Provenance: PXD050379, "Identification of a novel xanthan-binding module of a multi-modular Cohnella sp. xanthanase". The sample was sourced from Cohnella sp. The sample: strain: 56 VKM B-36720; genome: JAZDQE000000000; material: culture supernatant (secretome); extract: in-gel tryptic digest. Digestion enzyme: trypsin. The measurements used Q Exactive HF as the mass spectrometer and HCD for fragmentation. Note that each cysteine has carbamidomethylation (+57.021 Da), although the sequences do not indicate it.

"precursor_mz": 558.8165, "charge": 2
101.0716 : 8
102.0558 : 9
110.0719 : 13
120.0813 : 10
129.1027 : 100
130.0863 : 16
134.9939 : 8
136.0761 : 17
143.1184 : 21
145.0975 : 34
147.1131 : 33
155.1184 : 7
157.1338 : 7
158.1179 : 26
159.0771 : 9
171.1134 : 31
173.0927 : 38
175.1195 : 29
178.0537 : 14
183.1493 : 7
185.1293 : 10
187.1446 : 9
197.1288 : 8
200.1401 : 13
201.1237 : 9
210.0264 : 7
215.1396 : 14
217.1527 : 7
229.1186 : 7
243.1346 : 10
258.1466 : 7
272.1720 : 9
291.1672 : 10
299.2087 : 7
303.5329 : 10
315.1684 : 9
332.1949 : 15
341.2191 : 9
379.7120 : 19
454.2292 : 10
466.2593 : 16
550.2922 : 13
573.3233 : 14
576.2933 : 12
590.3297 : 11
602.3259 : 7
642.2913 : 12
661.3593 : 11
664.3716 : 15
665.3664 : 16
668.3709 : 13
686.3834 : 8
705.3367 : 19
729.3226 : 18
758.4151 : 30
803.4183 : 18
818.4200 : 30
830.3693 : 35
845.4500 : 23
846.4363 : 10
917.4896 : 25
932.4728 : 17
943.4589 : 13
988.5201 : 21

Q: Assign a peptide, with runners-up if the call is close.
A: KAVLELCQR (prob. 0.99)

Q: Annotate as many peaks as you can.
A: 175.1195 is y1, 576.2933 is y4, 705.3367 is y5, 818.4200 is y6, 917.4896 is y7, 988.5201 is y8, 200.1401 is b2, 299.2087 is b3, 101.0716 is Q immonium, 102.0558 is E immonium

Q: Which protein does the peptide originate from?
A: PLP-dependent aminotransferase family protein (KB449_19495, A0ABT6TML6, Cohnella hashimotonis), residues 185 to 193.

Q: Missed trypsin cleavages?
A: After K1; 1 in total.